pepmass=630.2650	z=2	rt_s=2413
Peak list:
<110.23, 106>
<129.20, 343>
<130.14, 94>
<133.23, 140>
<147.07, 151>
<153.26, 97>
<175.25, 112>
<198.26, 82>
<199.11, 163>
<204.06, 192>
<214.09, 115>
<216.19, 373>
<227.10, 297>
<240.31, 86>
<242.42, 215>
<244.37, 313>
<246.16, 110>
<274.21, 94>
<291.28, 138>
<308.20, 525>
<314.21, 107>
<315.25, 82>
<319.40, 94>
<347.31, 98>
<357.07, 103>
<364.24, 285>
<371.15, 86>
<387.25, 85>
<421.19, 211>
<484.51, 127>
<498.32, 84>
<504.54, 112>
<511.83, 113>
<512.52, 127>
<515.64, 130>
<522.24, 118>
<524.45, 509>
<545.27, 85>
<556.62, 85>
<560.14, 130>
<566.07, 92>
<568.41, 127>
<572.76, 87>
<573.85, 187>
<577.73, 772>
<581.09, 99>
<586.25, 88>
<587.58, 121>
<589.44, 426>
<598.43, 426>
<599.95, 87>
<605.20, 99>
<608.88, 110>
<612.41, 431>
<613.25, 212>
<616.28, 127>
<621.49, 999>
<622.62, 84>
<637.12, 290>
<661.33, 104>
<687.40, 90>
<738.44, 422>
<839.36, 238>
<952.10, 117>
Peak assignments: 147.07 [y1 +K] | 204.06 [y2 +G] | 364.24 [y3 +C(+57.02)] | 524.45 [y4 +C(+57.02)] | 637.12 [y5 +L] | 319.40 [y5^2] | 738.44 [y6 +T] | 839.36 [y7 +T] | 308.20 [b2 +C(+57.02)M(+15.99)] | 421.19 [b3 +L] | 522.24 [b4 +T] | 129.20 [y1-H2O] | 605.20 [b5-H2O] | 621.49 [precursor-H2O^2]
Putative peptide: C(+57.02)M(+15.99)LTTLC(+57.02)C(+57.02)GK (moderate, 65%) / C(+57.02)M(+15.99)LTTIC(+57.02)C(+57.02)GK (very weak, 30%)
The sequence fits with Ile and with Leu.

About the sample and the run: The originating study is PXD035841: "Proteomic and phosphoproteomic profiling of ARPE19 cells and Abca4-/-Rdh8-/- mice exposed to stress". The study's record names Homo sapiens and Mus musculus. Recorded for this sample: genotype: Abca4-/-Rdh8-/- double knockout; material: retina. The peptides come from proteins digested with trypsin. Mass spectrometer: Orbitrap Fusion Lumos. Fragmentation method: HCD. Fragment masses are of low resolution, good to about 0.5 m/z.